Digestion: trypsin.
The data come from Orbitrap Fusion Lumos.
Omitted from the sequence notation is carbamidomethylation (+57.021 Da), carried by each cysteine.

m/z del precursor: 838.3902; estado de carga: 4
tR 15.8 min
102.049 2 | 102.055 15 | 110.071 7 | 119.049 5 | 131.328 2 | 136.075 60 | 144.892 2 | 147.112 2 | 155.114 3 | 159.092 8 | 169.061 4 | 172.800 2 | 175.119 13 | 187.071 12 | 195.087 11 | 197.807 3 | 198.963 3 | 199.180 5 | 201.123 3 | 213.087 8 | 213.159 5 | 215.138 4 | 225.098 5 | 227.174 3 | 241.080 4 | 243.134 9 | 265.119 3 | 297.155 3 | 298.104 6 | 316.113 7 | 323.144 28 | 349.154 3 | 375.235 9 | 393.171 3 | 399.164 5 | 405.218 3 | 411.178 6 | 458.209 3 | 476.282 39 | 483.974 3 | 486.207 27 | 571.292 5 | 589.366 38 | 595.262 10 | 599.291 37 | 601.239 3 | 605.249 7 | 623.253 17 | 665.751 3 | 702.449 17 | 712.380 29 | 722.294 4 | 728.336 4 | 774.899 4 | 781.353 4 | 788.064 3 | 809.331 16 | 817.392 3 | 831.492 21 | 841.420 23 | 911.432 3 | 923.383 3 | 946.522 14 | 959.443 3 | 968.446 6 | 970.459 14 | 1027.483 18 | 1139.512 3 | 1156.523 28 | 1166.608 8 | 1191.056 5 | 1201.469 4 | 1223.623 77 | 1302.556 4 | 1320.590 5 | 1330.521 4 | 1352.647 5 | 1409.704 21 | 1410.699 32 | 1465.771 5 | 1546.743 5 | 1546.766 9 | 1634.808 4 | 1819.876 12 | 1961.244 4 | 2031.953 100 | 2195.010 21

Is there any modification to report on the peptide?
Modifications to report: none.

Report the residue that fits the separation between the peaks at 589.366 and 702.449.
With a residue mass of 113.084, leucine or isoleucine (L/I) matches the gap of 113.083.

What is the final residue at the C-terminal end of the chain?
R, that is, arginine.

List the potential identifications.
1) GHQYLLEEGEYPDWSHWGGYDELLTSLR (99%)

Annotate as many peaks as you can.
imm(E) (102.055) | imm(H) (110.071) | imm(Y) (136.075) | imm(W) (159.092) | EG-H2O internal (169.061) | y1 (175.119) | EG internal (187.071) | b2 (195.087) | LL-CO internal (199.180) | SL internal (201.123) | PD internal (213.087) | LT internal (215.138) | SH internal (225.098) | LL internal (227.174) | LE internal (243.134) | EEG-H2O internal (298.104) | EEG internal (316.113) | b3 (323.144) | y3 (375.235) | PDW internal (399.164) | WSH internal (411.178) | y4 (476.282) | b4 (486.207) | y5 (589.366) | b5 (599.291) | PDWSH internal (623.253) | y6 (702.449) | b6 (712.380) | PDWSHW internal (809.331) | y14(2+) (817.392) | y7 (831.492) | b7 (841.420) | y8 (946.522) | y16-NH3(2+) (959.443) | b8 (970.459) | b9 (1027.483) | b10-NH3 (1139.512) | b10 (1156.523) | y10 (1166.608) | y20(2+) (1191.056) | y11 (1223.623) | b11-NH3 (1302.556) | y12 (1409.704) | y12 M+1 (1410.699) | y13 (1546.766) | y15 (1819.876) | y17 (2031.953) | y18 (2195.010)

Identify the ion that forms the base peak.
The signal at m/z 2031.953 corresponds to y17, namely the last 17 residues (PDWSHWGGYDELLTSLR), charge 1+.

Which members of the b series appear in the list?
b2, b3, b4, b5, b6, b7, b8, b9 and b10.